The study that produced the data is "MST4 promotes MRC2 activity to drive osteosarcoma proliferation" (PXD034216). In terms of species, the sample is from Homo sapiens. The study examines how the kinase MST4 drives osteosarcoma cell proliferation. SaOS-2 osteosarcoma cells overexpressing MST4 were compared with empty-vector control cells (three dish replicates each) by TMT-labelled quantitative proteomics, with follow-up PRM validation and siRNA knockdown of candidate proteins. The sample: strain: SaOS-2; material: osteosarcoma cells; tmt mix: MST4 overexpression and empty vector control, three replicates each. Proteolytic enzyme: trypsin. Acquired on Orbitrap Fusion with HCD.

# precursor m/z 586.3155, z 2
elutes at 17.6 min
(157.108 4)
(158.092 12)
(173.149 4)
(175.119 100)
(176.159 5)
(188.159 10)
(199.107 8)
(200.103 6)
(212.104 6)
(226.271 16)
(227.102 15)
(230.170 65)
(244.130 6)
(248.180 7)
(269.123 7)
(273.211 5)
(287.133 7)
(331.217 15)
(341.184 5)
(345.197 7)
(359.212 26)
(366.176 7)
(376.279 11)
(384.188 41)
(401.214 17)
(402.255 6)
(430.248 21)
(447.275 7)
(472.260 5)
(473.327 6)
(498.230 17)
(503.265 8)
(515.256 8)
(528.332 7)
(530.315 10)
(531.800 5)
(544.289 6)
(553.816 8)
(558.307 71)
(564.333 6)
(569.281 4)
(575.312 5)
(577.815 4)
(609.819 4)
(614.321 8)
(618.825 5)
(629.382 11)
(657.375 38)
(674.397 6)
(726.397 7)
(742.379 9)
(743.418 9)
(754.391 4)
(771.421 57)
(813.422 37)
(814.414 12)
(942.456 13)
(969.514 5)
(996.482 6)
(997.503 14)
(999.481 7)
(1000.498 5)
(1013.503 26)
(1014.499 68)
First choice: (tmt)-EAQVNPER
Est. probability: 99%
Competing matches: -
PTMs: a TMT 6/10/11-plex tag on the N-terminus
Formula: C46[13C]4H83N14[15N]O17
Error: -2.7 ppm
Matched intensity: 67%
From protein: T-complex protein 1 subunit alpha (TCP1, P17987)
Position in protein: 473-480
Species: Homo sapiens
Neutral mass: 1170.616 Da
Peptide ends: one end was not made by the enzyme
Explained peaks: [(157.108, "y1-H2O"), (158.092, "y1-NH3"), (175.119, "y1"), (199.107, "int PE-CO"), (200.103, "int AQ"), (212.104, "int NP"), (227.102, "int PE"), (230.170, "tag ion"), (287.133, "y2-NH3"), (331.217, "a1"), (359.212, "b1"), (384.188, "y3-NH3"), (401.214, "y3"), (402.255, "a2"), (430.248, "b2"), (498.230, "y4-NH3"), (515.256, "y4"), (530.315, "a3"), (558.307, "b3"), (614.321, "y5"), (629.382, "a4"), (657.375, "b4"), (742.379, "y6"), (743.418, "a5"), (754.391, "b5-NH3"), (771.421, "b5"), (813.422, "y7"), (969.514, "a7"), (997.503, "b7")]